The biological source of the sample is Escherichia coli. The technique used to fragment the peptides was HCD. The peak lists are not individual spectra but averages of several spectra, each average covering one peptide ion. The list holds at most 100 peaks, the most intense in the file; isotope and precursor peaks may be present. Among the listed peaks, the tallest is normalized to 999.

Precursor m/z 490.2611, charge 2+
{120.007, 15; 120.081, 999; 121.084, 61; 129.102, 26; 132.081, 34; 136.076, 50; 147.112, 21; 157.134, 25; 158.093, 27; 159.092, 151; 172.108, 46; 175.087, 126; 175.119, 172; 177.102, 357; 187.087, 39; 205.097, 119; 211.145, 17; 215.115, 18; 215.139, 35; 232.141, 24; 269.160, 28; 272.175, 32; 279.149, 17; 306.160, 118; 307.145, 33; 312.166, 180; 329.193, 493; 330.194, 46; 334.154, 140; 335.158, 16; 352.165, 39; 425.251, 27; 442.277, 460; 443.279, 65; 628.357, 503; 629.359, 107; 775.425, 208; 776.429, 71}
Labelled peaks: 175.12 [y1+ +R], 232.14 [y2+ +G], 329.19 [y3+ +P], 442.28 [y4+ +L], 628.36 [y5+ +W], 775.43 [y6+ +F], 205.10 [b2+ +GF], 352.17 [b3+ +F], 158.09 [y1-NH3+], 215.12 [y2-NH3+], 312.17 [y3-NH3+], 425.25 [y4-NH3+], 187.09 [b2-H2O+], 334.15 [b3-H2O+], 177.10 [a2+], 211.15 [internal LP], 120.08 [immonium F], 159.09 [immonium W], 121.08 [immonium F iso1], 330.19 [y3+ iso1], 335.16 [b3-H2O+ iso1], 443.28 [y4+ iso1], 629.36 [y5+ iso1], 776.43 [y6+ iso1]
Peptide candidates:
- GFFWLPGR (99%)
Formula: C50H66N12O9
Calculated mass: 978.5076 Da
Explained intensity: 88%
Cleavages seen: 6 of 7